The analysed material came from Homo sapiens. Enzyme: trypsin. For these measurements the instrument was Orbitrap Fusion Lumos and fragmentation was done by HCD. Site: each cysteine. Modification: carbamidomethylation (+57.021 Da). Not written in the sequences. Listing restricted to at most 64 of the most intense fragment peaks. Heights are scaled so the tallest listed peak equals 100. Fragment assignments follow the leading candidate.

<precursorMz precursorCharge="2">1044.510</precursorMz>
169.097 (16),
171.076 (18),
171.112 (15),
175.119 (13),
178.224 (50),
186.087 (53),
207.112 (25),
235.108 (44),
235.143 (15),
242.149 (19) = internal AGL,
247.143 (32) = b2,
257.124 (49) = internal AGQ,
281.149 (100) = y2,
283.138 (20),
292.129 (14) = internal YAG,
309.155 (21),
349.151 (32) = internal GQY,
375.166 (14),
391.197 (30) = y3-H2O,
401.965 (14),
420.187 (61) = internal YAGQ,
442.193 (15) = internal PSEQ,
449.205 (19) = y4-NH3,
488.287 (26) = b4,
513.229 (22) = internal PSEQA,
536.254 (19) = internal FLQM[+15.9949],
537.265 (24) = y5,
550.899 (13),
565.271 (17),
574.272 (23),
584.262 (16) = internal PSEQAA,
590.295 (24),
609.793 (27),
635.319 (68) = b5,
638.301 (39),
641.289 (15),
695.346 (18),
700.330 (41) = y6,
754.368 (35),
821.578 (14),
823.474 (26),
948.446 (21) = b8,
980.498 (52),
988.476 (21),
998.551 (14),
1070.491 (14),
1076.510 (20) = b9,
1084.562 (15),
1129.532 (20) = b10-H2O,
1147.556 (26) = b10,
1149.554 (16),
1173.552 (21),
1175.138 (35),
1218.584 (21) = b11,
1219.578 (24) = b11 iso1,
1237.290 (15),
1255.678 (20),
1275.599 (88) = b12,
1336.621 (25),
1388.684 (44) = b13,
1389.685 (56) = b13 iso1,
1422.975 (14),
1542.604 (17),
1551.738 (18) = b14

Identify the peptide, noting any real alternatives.
VFLQM[+15.9949]PSEQAAGLYAGQYV
ID confidence: confident
Also possible: none

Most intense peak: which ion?
The ion y2 gives the peak at m/z 281.149; it corresponds to the last 2 residues (YV), charge 1+.

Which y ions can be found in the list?
y2, y5 and y6.

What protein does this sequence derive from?
Collagen alpha-1(VIII) chain (COL8A1, P27658), residues 714 to 732.

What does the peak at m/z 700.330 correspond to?
That peak, m/z 700.330, is y6: the last 6 residues (YAGQYV), charge 1+.